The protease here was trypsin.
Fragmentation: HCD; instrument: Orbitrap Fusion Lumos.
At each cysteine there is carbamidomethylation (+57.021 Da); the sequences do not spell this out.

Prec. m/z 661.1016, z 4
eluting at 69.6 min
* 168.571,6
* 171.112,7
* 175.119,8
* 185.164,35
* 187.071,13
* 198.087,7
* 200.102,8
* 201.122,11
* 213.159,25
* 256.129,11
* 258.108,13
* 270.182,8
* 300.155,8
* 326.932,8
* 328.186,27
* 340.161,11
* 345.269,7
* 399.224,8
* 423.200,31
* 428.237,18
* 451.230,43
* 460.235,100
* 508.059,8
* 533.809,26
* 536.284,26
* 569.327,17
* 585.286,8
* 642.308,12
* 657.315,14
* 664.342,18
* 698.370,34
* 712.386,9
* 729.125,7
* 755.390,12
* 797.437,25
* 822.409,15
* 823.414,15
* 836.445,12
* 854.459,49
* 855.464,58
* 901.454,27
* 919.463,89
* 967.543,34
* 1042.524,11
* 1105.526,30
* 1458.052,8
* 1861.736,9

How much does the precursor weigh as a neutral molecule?
2640.377 Da, calculated as (m/z − 1.00728) × 4.

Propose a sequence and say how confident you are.
1) LVDIGEAVGIVAAQSIGEPGTQLTM[+15.9949]R (99%)

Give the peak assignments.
[(175.119, "y1"), (423.200, "y3"), (536.284, "y4"), (664.342, "y5"), (822.409, "y7"), (919.463, "y8"), (460.235, "y8(2+)"), (1105.526, "y10"), (213.159, "b2"), (328.186, "b3"), (698.370, "b7"), (797.437, "b8"), (854.459, "b9"), (967.543, "b10"), (855.464, "y8-CH4SO"), (901.454, "y8-H2O"), (428.237, "y8-CH4SO(2+)"), (451.230, "y8-H2O(2+)"), (836.445, "b9-H2O"), (185.164, "a2"), (171.112, "internal-IG"), (187.071, "internal-GE"), (200.102, "internal-AQ"), (201.122, "internal-SI"), (256.129, "internal-PGT"), (258.108, "internal-GEA"), (270.182, "internal-VGI"), (300.155, "internal-IGE"), (823.414, "y7+i")]

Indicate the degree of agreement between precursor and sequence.
Computed m/z 661.1021, giving -0.7 ppm error.

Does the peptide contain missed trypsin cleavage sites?
None were missed.

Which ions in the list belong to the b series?
b2, b3, b7, b8, b9 and b10.

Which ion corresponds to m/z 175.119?
The peak at m/z 175.119 is y1: the last residue (R), charge 1+.